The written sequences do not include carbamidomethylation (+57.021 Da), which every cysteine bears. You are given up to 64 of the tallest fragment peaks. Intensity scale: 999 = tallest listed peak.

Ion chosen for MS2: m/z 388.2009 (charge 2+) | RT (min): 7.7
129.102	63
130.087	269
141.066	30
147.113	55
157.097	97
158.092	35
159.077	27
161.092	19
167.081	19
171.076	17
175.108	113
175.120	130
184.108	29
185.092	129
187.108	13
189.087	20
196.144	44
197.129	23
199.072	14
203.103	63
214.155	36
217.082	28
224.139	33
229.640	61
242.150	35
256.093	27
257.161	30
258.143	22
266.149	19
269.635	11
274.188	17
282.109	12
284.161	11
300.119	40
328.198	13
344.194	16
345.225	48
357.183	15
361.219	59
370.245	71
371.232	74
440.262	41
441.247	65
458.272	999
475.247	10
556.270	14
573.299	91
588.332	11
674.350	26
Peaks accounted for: 175.120 [y1], 274.188 [y2], 361.219 [y3], 458.272 [y4], 229.640 [y4++], 674.350 [y6], 189.087 [b2], 158.092 [y1-NH3], 257.161 [y2-NH3], 344.194 [y3-NH3], 440.262 [y4-H2O], 441.247 [y4-NH3], 171.076 [b2-H2O], 300.119 [b3-H2O], 161.092 [a2], 157.097 [internal-PS-CO], 167.081 [internal-PS-H2O], 185.092 [internal-PS], 187.108 [internal-SV], 199.072 [internal-SE-H2O], 217.082 [internal-SE], 266.149 [internal-PSV-H2O], 284.161 [internal-PSV]
Call: TSEPSVR, uncertain, 50%; else TSESPVR, outside chance, 25%; else none of these, outside chance, 25%
The peaks leave doubt about the order of one residue pair.
Observed mass: 774.387 Da

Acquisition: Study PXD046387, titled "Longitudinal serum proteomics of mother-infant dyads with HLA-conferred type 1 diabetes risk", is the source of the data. The biological material was derived from Homo sapiens. Recorded for this sample: material: serum; clinical group: HLA-conferred type 1 diabetes risk. The proteins were cleaved with trypsin. The spectra come from Q Exactive HF, and fragmentation was by HCD.